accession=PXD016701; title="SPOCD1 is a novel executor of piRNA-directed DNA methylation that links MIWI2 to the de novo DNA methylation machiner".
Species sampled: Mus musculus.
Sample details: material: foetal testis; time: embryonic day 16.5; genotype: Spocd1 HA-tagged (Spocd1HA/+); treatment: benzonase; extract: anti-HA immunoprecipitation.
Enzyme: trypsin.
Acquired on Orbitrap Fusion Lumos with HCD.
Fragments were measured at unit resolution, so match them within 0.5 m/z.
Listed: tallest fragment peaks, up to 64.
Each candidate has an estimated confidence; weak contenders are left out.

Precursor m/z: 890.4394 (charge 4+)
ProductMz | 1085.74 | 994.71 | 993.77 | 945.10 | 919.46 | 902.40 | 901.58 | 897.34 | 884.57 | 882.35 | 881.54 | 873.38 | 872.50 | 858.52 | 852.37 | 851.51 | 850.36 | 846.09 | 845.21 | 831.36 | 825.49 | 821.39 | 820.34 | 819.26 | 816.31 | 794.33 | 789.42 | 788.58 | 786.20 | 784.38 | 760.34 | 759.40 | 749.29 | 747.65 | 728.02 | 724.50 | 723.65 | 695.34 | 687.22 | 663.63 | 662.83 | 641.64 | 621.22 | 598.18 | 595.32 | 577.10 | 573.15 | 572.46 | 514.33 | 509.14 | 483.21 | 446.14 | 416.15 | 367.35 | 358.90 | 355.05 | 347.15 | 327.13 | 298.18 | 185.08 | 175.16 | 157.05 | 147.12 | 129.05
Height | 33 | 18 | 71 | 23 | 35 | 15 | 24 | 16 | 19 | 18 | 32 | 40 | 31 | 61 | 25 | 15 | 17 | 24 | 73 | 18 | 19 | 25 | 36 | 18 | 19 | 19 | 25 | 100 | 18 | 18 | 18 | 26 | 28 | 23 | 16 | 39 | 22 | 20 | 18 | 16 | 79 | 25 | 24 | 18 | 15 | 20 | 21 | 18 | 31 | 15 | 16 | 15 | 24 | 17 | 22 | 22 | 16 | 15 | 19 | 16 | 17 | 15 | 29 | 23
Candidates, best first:
1. EKTDADVASQVSSAPSPSLLGEDGQAVVAQC(cam)ASKR (confidence 99%)
Mods: carbamidomethylation on C31
Chemical formula: C146H244N44O57S
Precursor mass error: +0.5 ppm
From protein: PWWP domain-containing DNA repair factor 3A (Pwwp3a, Q6DID5)
Organism: Mus musculus
Fragment annotation: 157.05 y1-H2O+; 175.16 y1+; 446.14 a4+; 621.22 y5+; 662.83 y19+++; 695.34 b14++ or y13++; 749.29 y6+; 759.40 b7+; 788.58 y15++; 820.34 y7+; 845.21 y16++; 881.54 y26+++; 901.58 y17++; 919.46 y8+; 945.10 y18++; 993.77 y19++; 1085.74 y21++ or b22++